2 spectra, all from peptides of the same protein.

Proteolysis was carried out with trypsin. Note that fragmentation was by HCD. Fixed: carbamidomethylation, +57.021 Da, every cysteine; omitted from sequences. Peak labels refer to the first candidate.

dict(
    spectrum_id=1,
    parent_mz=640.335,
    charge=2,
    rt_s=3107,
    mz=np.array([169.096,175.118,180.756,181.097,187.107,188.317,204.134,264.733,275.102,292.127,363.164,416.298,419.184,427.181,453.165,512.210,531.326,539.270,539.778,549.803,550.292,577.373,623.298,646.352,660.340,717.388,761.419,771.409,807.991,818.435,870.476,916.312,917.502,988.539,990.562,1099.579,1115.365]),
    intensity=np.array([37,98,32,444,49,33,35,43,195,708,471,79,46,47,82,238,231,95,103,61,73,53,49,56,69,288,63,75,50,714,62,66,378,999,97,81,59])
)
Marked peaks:
y1	175.12
y3	416.30
y4	531.33
y5	646.35
y6	717.39
y7	818.44
y8	917.50
y9	988.54
b2	292.13
b3	363.16
y10-NH3	1099.58
y10-H2O++	549.80
y10-NH3++	550.29
b2-NH3	275.10
Putative IDs:
1) YQAVTADDIKR, 99%

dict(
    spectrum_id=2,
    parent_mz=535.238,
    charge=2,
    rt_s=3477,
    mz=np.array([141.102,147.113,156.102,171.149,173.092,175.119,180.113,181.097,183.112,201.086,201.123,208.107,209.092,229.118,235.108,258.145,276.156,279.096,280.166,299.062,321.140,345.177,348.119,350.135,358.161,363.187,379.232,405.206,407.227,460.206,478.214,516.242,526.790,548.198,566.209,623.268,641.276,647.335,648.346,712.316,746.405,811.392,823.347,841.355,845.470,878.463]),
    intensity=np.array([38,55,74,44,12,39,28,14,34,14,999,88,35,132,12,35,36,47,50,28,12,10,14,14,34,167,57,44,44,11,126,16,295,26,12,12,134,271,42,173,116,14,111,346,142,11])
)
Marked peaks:
y1	147.11
y2	276.16
y3	363.19
y4	478.21
y5	641.28
y5++	321.14
y6	712.32
y7	841.36
b2	229.12
b3	358.16
y2-H2O	258.15
y3-H2O	345.18
y4-H2O	460.21
y5-H2O	623.27
y7-H2O	823.35
a2	201.12
int(EA-CO)	173.09
int(EA)	201.09
int(AY)	235.11
int(YD)	279.10
int(AYD)	350.14
Putative IDs:
1) DIEAYDSEK, 99%
Probable co-eluting peptide: QPVVIETER (2+), giving y1 175.12, y3 405.21, y5 647.34, y6 746.41, y7 845.47

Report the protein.
Peptidase M16 (B9G79_13250, A0A1Z3NAJ0, Bdellovibrio bacteriovorus).

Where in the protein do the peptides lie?
DIEAYDSEK (213-221), YQAVTADDIKR (432-442).

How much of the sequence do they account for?
Residue count: 20 covered of 466 total (4%).